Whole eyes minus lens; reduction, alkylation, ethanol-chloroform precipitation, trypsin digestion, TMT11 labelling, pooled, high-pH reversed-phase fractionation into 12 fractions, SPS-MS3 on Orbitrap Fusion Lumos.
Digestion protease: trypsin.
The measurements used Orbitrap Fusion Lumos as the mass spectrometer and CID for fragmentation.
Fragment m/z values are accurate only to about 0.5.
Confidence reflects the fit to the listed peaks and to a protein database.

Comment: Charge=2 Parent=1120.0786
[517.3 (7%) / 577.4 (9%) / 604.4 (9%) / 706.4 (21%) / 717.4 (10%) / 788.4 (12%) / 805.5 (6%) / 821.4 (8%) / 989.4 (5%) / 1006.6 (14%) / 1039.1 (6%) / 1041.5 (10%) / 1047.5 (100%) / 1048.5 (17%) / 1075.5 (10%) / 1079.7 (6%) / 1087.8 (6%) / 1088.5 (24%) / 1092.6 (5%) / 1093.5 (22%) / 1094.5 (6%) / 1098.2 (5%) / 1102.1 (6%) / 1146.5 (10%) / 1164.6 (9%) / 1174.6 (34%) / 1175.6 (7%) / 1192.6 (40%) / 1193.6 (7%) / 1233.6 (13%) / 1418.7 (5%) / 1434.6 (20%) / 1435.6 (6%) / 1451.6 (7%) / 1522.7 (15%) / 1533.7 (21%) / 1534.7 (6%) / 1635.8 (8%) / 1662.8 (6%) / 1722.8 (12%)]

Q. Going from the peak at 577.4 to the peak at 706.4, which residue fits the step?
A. The two peaks differ by 129.0; this matches glutamate (E), residue mass 129.0.

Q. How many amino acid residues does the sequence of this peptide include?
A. 17 amino acid residues.

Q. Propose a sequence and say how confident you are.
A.
1. (tmt)-TSVSLAW(diox)SVPEDEGGSK(tmt) (highly likely, 90%)

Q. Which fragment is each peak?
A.
577.4 → y4
706.4 → y5
821.4 → y6
1047.5 → y8
1146.5 → y9
1233.6 → y10
1451.6 → y11
1522.7 → y12
1635.8 → y13
1722.8 → y14
517.3 → b3
604.4 → b4
717.4 → b5
788.4 → b6
1006.6 → b7
1093.5 → b8
1192.6 → b9
1418.7 → b11
1533.7 → b12
1662.8 → b13
1434.6 → y11-NH3
1075.5 → b8-H2O
1174.6 → b9-H2O
1164.6 → a9
1048.5 → y8 iso1
1094.5 → b8 iso1
1175.6 → b9-H2O iso1
1193.6 → b9 iso1
1435.6 → y11-NH3 iso1
1534.7 → b12 iso1

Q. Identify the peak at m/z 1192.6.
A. The ion b9 accounts for m/z 1192.6: the first 9 residues (TSVSLAWSV), charge 1+.

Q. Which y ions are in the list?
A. y4, y5, y6, y8, y9, y10, y11, y12, y13 and y14.